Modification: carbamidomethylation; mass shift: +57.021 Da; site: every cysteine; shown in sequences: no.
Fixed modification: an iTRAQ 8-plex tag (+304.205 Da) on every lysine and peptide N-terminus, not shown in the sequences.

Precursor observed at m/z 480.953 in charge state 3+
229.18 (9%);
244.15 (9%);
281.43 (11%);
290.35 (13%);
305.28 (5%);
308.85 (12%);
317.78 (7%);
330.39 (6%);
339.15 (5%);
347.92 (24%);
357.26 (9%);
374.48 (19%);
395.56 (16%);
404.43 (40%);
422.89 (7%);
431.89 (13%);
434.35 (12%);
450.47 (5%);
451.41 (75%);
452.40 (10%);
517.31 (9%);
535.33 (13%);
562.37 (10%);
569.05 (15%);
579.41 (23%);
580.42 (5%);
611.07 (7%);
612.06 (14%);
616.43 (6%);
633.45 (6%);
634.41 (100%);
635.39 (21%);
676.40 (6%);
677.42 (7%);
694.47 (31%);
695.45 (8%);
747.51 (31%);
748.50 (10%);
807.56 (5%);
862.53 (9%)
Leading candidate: ETVLDQK - very high
Modified residues: only the fixed ones
Molecular formula: C49[13C]14H109N15[15N]2O20
Theoretical neutral mass: 1439.8445 Da
Bonds covered: 6 of 6
Observed mass: 1439.837 Da
Residues whose order the peaks leave open: none
Annotated peaks: 634.41 -> b3, 451.41 -> y1, 404.43 -> y4 2+, 694.47 -> y3, 747.51 -> b4, 347.92 -> y3 2+, 579.41 -> y2, 635.39 -> b3 iso1, 374.48 -> b4 2+, 290.35 -> y2 2+, 535.33 -> b2, 431.89 -> b5 2+, 434.35 -> b1, 562.37 -> y2-NH3, 452.40 -> y1 iso1, 748.50 -> b4 iso1, 862.53 -> b5, 517.31 -> b2-H2O, 695.45 -> y3 iso1, 422.89 -> b5-H2O 2+, 317.78 -> b3 2+, 677.42 -> y3-NH3, 676.40 -> y3-H2O, 616.43 -> b3-H2O, 807.56 -> y4, 580.42 -> y2 iso1

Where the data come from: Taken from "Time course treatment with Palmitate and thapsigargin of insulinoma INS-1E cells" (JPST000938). Species: Rattus rattus. The sample: material: INS-1E insulinoma cells; strain: INS-1E. The proteins underwent trypsin digestion. The mass spectrometer used was LTQ Orbitrap Velos, with CID as the fragmentation method. Expect fragment mass errors of up to 0.5 m/z.